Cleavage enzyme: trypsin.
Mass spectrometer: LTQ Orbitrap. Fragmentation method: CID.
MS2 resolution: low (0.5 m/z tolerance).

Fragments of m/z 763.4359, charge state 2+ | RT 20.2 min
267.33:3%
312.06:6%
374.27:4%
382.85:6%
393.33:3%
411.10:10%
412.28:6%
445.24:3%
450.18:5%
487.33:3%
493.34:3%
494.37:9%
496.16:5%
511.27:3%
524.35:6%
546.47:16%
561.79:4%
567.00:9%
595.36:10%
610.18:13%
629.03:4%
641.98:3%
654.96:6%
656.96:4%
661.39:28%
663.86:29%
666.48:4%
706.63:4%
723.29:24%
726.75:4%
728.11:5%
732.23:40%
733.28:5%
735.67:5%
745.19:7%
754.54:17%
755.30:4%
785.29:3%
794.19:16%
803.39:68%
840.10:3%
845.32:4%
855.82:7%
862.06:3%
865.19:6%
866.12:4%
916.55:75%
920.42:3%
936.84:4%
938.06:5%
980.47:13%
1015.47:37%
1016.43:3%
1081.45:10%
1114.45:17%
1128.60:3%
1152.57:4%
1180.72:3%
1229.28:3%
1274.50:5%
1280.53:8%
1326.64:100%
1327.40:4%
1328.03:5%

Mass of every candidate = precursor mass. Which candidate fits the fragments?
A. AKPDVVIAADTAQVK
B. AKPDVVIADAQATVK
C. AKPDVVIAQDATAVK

A
Matched fragment ions of the b and y series: 23 for A, 17 for B and 15 for C.

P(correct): 0.99
Fragment assignments: y13 (1326.64); y9 (916.55); y8 (803.39); y7 (732.23); y10 (1015.47); y13++ (663.86); y6 (661.39); b7 (723.29); y11 (1114.45); p-H2O++ (754.54); y5 (546.47); b8 (794.19); b10 (980.47); b6 (610.18); b11 (1081.45); b5-NH3 (494.37); b13 (1280.53); y7 13C (733.28); b12 (1152.57); y3 (374.27); y8-H2O (785.29); y4 (445.24); b5 (511.27); y10 13C (1016.43); b5-H2O (493.34)